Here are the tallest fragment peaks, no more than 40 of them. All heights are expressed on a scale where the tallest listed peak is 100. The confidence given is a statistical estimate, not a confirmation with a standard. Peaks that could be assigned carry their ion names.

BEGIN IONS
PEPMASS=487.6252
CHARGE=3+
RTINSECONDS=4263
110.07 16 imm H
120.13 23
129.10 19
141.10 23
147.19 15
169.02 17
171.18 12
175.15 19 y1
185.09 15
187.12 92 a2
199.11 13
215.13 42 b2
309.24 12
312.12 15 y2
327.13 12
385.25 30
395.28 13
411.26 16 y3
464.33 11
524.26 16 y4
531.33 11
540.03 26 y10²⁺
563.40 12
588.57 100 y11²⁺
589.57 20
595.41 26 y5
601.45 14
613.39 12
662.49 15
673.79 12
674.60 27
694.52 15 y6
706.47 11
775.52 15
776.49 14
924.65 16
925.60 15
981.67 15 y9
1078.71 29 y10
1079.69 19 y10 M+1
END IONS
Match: TLAPPSSLVALVHR
Chance of being right: 99%
Runners-up: none close
Formula: C66H113N19O18 | Calculated monoisotopic mass: 1459.8511 Da | Error: +1.8 ppm | Matched intensity: 52% | From protein: RAP domain-containing protein (TGME49_270150, S8G9H8) | Species: Toxoplasma gondii | Neutral mass: 1459.854 Da | Stretches of unproven order: T1-L2, S6-L8

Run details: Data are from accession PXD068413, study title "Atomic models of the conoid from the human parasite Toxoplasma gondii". Sample: Toxoplasma gondii. Protein digestion was performed with trypsin. The mass spectrometer used for acquisition was Orbitrap Eclipse. Expect fragment mass errors of up to 0.5 m/z.